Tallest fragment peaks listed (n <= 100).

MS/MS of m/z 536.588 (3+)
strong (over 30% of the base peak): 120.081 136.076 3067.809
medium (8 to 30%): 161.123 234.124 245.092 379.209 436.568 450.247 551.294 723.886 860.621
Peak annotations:
m/z 379.209: y3+
m/z 450.247: y4+
m/z 551.294: y5+
m/z 245.092: b2-NH3+
m/z 234.124: a2+
m/z 120.081: imm(F)
m/z 136.076: imm(Y)
Peptide call: NFSLVSDYMTAFGR
Est. probability: 0.60

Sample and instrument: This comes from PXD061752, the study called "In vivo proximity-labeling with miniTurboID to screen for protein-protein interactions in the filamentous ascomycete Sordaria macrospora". The sample originates from Sordaria macrospora. The sample: material: mycelium, biotin affinity-enriched proteins; medium: Biomalt maize medium. The sample was digested using trypsin. The mass spectrometer was Q Exactive HF. Charge deconvolution was applied to those fragments whose charge was readable.